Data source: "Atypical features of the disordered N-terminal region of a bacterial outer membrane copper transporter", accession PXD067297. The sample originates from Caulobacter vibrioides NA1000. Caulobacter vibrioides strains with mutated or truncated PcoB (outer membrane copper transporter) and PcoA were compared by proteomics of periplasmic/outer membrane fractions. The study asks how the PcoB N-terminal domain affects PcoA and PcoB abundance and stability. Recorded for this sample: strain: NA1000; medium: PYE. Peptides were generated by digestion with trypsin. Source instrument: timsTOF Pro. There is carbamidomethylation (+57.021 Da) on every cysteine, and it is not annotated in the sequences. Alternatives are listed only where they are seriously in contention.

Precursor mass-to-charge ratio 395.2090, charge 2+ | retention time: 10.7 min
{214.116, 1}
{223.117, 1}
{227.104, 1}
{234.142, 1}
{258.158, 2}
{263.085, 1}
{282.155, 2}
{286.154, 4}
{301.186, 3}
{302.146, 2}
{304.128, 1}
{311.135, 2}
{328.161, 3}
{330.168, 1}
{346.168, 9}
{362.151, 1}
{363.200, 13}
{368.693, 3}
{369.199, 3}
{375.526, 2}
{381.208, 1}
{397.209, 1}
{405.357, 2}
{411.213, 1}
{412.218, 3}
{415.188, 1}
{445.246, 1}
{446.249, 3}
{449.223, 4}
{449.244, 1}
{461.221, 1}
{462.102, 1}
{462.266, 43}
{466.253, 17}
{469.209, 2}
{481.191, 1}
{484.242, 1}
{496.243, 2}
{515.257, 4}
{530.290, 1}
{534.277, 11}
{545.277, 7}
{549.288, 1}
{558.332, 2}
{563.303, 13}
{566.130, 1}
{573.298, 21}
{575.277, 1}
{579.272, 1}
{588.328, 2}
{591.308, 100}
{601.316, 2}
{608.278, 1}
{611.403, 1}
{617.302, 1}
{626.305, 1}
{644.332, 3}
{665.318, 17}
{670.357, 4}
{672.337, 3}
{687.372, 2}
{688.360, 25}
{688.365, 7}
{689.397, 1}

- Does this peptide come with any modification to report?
  The answer is no.

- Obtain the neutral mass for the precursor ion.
  (m/z − 1.00728) × 2 = 788.403 Da.

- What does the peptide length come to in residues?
  7 amino acid residues.

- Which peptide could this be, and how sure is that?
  {"TPEVSTR": 0.98}

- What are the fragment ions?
  363.200 (y3), 462.266 (y4), 591.308 (y5), 688.360 (y6), 258.158 (y2-18), 346.168 (y3-17), 445.246 (y4-17), 573.298 (y5-18), 670.357 (y6-18), 496.243 (b5-18), 227.104 (int PE)

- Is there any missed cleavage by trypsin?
  None.

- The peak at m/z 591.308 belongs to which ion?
  m/z 591.308 is labelled y5, which refers to the last 5 residues (EVSTR), charge 1+.

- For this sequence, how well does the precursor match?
  With a calculated m/z of 395.2087, the error comes to +0.8 ppm.

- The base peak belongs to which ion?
  m/z 591.308 is y5: the last 5 residues (EVSTR), charge 1+.